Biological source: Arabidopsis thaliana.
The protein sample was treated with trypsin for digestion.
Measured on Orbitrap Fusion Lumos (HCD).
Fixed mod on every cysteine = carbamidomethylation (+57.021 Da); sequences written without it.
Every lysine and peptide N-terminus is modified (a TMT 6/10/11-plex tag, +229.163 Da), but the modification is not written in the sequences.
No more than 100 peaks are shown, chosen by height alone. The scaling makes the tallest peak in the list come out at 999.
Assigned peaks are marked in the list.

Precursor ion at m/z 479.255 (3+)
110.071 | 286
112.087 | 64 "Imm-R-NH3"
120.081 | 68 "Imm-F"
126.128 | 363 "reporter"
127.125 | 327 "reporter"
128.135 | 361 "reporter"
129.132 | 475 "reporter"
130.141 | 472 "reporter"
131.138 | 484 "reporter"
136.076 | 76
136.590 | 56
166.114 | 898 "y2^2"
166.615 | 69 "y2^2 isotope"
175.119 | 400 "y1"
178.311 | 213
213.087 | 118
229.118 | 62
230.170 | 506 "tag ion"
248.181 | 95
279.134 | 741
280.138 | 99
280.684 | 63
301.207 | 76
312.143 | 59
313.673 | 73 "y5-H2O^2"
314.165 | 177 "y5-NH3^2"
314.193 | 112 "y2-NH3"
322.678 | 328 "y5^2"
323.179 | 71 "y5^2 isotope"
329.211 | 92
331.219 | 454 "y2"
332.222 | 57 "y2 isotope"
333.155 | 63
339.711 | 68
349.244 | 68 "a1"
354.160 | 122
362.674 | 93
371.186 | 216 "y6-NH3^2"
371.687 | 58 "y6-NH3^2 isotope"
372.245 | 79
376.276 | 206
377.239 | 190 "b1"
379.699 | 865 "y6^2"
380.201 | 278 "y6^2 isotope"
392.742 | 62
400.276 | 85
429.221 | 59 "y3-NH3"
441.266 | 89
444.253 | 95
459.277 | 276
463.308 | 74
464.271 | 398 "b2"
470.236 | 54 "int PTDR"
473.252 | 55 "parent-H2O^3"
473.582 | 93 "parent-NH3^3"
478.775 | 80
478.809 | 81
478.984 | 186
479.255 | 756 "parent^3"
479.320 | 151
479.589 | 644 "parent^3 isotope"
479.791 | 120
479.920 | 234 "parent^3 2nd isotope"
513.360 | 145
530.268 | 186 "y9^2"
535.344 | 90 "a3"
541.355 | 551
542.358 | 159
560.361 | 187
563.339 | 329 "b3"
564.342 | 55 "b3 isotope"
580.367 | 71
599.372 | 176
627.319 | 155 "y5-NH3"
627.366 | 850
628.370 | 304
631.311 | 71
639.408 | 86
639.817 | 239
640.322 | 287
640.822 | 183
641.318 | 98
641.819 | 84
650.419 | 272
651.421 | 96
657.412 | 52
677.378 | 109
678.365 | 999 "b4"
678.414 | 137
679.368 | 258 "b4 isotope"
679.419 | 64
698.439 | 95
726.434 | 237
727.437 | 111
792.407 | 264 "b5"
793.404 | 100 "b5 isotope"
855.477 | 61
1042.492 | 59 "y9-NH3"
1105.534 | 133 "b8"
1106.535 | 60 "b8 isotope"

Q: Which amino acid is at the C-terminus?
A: Arginine [R].

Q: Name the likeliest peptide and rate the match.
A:
1. FSVDNPTDRR (99%)

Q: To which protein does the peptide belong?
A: Dolichyl-diphosphooligosaccharide--protein glycosyltransferase 48 kDa subunit (OST48, Q944K2), residues 23 to 32 (other genes whose proteins hold it: 1).

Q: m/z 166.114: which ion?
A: The ion observed at m/z 166.114 is y2^2. It represents the last 2 residues (RR), charge 2+.

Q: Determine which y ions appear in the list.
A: y1, y2, y5, y6 and y9.